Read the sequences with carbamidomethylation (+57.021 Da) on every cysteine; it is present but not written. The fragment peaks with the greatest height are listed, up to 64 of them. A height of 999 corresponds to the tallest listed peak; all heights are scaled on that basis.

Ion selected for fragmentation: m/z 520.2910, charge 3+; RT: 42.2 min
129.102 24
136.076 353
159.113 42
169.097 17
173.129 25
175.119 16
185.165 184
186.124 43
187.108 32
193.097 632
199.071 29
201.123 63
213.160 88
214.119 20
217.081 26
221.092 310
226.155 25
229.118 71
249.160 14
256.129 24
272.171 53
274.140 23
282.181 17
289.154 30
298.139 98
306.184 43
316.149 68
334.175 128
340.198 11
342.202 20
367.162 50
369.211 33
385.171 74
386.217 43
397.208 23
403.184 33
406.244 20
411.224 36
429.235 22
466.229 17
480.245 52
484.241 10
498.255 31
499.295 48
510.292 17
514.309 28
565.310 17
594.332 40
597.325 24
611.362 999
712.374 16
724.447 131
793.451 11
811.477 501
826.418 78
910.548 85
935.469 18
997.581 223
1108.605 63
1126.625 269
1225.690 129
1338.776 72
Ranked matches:
1) GYLVESVSIPKNPR (99%)
Modified residues: none; Elemental formula: C70H115N19O21; Monoisotopic mass: 1557.8515 Da; Mass error: -0.2 ppm; Intensity explained: 89%; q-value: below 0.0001; Organism: Sordaria macrospora; Precursor neutral mass: 1557.851 Da; Residues the ladder does not order: G1-Y2
What each peak is: y5+ at 611.36; a2+ at 193.10; y7+ at 811.48; Imm-Y at 136.08; b2+ at 221.09; y10+ at 1126.63; y9+ at 997.58; internal LV-CO at 185.17; y6+ at 724.45; y11+ at 1225.69; b3+ at 334.18; internal VES-H2O at 298.14; internal LV at 213.16; y8+ at 910.55; y12+ at 1338.78; internal VE at 229.12; internal VES at 316.15; y10-H2O+ at 1108.61; internal SI at 201.12; y2+ at 272.17; y9++ at 499.30; y3+ at 386.22; y5++ at 306.18; internal SV-CO at 159.11; y5-NH3+ at 594.33; internal ESVS at 403.18; internal SV at 187.11; internal ES-H2O at 199.07; y4+ at 514.31; internal ES at 217.08; internal PK at 226.16; internal SI-CO at 173.13; internal SVS-H2O at 256.13; internal SVS at 274.14; internal LVES at 429.24; y7++ at 406.24; internal LVE at 342.20; internal SV-H2O at 169.10; y1+ at 175.12; internal PKN at 340.20

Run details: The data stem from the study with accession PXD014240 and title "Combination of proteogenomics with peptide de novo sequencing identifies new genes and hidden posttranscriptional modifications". Sample: Sordaria macrospora. Recorded for this sample: strain: R19027 (wild type); genotype: wild type; genome: PRJNA391581; material: mycelium; time: 7 days; medium: BMM liquid medium; method: trypsin digestion, pH 8. The proteins underwent trypsin digestion.